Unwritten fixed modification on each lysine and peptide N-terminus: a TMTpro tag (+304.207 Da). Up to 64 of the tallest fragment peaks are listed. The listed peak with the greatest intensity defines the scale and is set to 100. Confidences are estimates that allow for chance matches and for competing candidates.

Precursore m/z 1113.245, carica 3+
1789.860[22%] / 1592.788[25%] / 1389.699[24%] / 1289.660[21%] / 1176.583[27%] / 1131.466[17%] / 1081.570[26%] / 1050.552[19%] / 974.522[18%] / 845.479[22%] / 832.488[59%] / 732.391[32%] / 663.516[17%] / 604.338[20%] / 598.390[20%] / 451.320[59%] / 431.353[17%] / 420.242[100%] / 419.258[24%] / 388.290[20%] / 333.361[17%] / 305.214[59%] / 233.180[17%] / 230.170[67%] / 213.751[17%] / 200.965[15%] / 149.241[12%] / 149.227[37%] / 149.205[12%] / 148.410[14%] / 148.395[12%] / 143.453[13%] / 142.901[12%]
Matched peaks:
tag ion	305.214
b1	419.258
y1	451.320
y2	598.390
b3	604.338
b4	732.391
y4	832.488
b5	845.479
b6	974.522
b13²⁺	1050.552
y12²⁺	1081.570
b8	1176.583
b10	1389.699
Top candidate: NANQIQ(deam)SDNVYKDEYNSFFK 0.98
PTMs: deamidation on Q6
Chemical formula: C131[13C]21H228N30[15N]6O47
Protein's organism: Mus musculus

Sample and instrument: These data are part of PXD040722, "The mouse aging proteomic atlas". Organism of origin: Mus musculus. Experimental condition: strain: C57BL/6J; genotype: wild type; mixed in run: ages 6, 15, 24 and 30 months. The enzyme used for digestion was trypsin. Which instrument? Orbitrap Fusion Lumos.